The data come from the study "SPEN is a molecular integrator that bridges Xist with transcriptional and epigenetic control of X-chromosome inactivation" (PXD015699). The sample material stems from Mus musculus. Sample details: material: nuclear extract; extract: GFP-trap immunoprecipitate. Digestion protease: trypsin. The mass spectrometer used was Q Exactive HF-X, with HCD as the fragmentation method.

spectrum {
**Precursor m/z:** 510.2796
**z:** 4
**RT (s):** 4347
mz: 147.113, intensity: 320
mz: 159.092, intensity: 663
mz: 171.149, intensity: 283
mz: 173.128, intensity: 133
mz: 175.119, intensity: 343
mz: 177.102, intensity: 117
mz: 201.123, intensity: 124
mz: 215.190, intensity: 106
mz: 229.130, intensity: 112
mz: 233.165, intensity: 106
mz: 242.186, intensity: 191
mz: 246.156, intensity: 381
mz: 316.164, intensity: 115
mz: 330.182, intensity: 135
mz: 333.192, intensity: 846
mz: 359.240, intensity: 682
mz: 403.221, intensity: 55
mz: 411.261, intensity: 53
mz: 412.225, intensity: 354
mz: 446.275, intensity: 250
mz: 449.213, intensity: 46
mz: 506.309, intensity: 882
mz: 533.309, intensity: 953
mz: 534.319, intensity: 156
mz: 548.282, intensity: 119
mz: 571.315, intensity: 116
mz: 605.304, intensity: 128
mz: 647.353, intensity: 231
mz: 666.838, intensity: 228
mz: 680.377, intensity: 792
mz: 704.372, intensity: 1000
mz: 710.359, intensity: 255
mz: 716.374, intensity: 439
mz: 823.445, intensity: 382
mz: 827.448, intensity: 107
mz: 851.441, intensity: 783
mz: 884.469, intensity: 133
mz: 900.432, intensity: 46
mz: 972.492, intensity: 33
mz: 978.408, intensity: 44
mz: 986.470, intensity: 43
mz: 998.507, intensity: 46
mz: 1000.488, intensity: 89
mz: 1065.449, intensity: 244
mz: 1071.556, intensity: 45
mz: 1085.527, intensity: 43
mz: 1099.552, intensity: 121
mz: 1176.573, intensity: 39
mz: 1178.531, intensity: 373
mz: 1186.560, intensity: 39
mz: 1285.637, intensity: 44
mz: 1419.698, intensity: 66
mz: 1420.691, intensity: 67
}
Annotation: y1 +R (175.119), y2 +A (246.156), y3 +L (359.240), y4 +F (506.309), b2 +LK (242.186), b10^2+ (571.315), b12^2+ +YD (710.359), y2-17 (229.130)
Candidate sequences: {"LKLSEDERAVYDIFLAR": "high"}
Mods: none
Formula: C92H148N24O28
Monoisotopic mass: 2037.0895 Da
Precursor mass error: -0.1 ppm
Share of listed intensity explained: 22%
Cleavages seen: 7 of 16
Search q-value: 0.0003
Source protein: Transcription termination factor 2 (Ttf2, Q5NC05)
Organism: Mus musculus
Neutral mass: 2037.089 Da
Likely co-fragmented peptide: VVRYEGFFSLWK, charge 3, m/z 510.94; its peaks: y1 (147.113), y2 (333.192), y3 (446.275), y4 (533.309), b5 (647.353), y5 (680.377), b6 (704.372), y6 (827.448), b7 (851.441), y7 (884.469), b8 (998.507), y9 (1176.573)